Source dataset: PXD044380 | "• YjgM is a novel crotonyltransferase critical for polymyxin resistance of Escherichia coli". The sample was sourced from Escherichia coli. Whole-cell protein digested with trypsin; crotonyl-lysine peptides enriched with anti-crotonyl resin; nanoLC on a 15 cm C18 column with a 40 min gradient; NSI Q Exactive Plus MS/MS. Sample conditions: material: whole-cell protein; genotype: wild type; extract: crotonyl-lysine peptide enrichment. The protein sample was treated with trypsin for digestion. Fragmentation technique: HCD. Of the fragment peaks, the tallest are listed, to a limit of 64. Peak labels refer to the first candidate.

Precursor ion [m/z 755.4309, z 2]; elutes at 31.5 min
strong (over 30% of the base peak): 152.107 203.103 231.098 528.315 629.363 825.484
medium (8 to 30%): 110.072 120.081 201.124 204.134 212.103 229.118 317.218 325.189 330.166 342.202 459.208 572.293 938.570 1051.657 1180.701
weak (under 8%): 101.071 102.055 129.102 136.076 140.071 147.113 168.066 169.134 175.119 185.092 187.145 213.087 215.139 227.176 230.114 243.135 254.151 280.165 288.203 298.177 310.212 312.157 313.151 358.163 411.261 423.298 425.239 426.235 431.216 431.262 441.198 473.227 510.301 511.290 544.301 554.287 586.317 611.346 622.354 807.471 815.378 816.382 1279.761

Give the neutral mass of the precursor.
That works out to 1508.847 Da: (m/z − 1.00728) × 2.

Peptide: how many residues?
It has 13 residues.

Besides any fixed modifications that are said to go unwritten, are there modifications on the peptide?
Yep: crotonylation on K7.

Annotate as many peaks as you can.
y1 +K (147.11); y2 +G (204.13); y3 +L (317.22); y4 +N (431.26); y5 +P (528.32); y6 +T (629.36); y7 +K[Crotonyl] (825.48); y8 +L (938.57); y9 +L (1051.66); y10 +E (1180.70); y11 +V (1279.76); b2 +TE (231.10); b3 +V (330.17); b4 +E (459.21); b5 +L (572.29); y1-H2O (129.10); y5-NH3 (511.29); y6-H2O (611.35); y7-H2O (807.47); b2-H2O (213.09); b3-H2O (312.16); b4-H2O (441.20); b5-H2O (554.29); a2 (203.10); a4 (431.22); a5 (544.30); internal EV-CO (201.12); internal PN (212.10); internal EL-CO (215.14); internal LL (227.18); internal EV (229.12); internal EL (243.14); internal K[Crotonyl]T-H2O (280.17); internal K[Crotonyl]T (298.18); internal LK[Crotonyl] (310.21); internal TPN (313.15); internal PNL (325.19); internal VEL (342.20); internal EVE (358.16); internal LK[Crotonyl]T (411.26); internal LLK[Crotonyl] (423.30); internal TPNL (426.24); immonium E (102.06)

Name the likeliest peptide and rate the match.
TEVELLK[Crotonyl]TPNLGK
Confidence in the match: secure